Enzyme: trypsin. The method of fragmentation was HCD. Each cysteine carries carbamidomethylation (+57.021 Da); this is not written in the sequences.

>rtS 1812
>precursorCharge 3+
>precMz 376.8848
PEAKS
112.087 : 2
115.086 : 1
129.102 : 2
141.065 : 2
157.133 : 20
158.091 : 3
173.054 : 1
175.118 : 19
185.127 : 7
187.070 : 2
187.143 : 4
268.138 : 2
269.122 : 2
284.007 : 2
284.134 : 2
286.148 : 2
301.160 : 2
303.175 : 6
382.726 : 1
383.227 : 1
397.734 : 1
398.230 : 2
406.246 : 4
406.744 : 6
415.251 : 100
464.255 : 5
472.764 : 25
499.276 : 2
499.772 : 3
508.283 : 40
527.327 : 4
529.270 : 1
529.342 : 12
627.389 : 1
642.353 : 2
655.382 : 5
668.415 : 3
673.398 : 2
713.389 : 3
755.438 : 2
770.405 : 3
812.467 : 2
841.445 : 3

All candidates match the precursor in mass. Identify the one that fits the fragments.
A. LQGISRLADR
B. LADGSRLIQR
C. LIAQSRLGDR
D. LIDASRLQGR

Pick B, LADGSRLIQR.

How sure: firm
Peaks accounted for:
112.087 imm R-NH3
157.133 a2+
158.091 y1-NH3+
173.054 internal DG
175.118 y1+
185.127 b2+
187.070 internal AD
286.148 y2-NH3+
301.160 internal GSR
303.175 y2+
406.246 y7-H2O++
415.251 y7++
464.255 y8-NH3++
472.764 y8++
499.276 y9-H2O++
499.772 y9-NH3++
508.283 y9++
529.342 y4+
668.415 y5-NH3+
713.389 b7+
812.467 y7-NH3+